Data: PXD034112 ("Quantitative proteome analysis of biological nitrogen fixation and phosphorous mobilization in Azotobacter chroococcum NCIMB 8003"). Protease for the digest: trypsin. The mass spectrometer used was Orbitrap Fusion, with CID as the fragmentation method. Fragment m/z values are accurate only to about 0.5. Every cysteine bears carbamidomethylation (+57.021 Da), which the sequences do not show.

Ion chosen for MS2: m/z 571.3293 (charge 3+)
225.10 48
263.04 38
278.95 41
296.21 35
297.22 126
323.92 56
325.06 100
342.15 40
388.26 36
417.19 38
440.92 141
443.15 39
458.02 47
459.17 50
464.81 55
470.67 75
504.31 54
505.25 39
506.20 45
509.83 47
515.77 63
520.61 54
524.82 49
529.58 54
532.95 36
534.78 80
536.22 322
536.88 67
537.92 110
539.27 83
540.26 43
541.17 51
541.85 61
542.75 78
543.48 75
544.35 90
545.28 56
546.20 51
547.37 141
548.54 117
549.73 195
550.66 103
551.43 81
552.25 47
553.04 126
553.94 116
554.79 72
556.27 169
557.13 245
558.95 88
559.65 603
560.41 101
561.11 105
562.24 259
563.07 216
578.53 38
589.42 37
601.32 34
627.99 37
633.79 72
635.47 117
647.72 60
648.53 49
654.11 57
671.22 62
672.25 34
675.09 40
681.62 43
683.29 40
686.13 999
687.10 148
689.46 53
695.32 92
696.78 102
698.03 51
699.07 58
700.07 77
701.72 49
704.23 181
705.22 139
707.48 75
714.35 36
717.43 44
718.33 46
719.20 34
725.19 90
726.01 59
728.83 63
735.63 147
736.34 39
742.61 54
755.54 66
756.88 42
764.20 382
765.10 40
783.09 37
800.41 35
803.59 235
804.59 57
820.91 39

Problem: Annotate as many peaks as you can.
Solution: y13++ 686.13, y15++ 764.20, b6 556.27, y14++ 735.63, y9++ 440.92, y12++ 635.47, b4-NH3 325.06, b6-NH3 539.27, b4 342.15, b5 443.15, y4 388.26

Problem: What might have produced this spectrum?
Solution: ANGVTLFEGHGKLLAGK, high, 99%

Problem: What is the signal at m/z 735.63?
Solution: The peak at m/z 735.63 is the ion y14++, which here means the last 14 residues (VTLFEGHGKLLAGK), charge 2+.

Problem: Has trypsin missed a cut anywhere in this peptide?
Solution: Total missed: 1 (after K12).